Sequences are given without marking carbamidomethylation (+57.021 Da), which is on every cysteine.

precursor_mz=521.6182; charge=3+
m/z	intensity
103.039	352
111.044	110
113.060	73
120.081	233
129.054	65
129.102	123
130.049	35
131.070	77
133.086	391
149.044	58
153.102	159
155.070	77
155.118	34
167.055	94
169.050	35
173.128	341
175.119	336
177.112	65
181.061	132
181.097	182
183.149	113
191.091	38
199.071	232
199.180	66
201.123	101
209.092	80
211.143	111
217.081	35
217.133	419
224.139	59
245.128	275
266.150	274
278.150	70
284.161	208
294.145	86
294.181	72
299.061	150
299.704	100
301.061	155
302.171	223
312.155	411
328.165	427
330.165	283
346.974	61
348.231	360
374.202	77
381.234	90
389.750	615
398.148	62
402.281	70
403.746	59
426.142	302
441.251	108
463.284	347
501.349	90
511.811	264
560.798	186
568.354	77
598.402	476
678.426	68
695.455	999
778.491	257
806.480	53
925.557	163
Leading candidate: [Acetyl]-SSILPFT[Phospho]PPVVKR, probability 0.99
Modified residues: acetylation on the N-terminus and phosphorylation on T7
Formula: C70H116N17O21P
Precursor error: +3.7 ppm
Bonds covered: 9 of 12
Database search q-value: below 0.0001
Protein match: Mothers against decapentaplegic homolog 2 (SMAD2, Q15796)
Protein positions: 2-14
Observed mass: 1561.833 Da
What each peak is:
120.08 imm F
130.05 b1
173.13 internal SI-CO
175.12 y1
183.15 internal LP-CO
199.07 b2-H2O
201.12 internal SI
211.14 internal LP
217.08 b2
217.13 internal PF-CO
245.13 internal PF
294.18 internal PPV
299.70 y5++
302.17 a3
312.16 b3-H2O
330.17 b3
348.23 y6++
389.75 y7-H3PO4++
402.28 y3
426.14 internal PFT[Phospho]
463.28 y8-H3PO4++
501.35 y4
511.81 y9-H3PO4++
560.80 y9++
568.35 y10-H3PO4++
598.40 y5
678.43 y6-NH3
695.46 y6
778.49 y7-H3PO4
925.56 y8-H3PO4

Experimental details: Taxonomy: Homo sapiens. Recorded for this sample: health: multiple myeloma; strain: AMO-1; extract: phosphopeptide enrichment (Fe3+-IMAC). The peptides come from proteins digested with trypsin. Fragment spectra were generated by HCD and measured on Q Exactive Plus.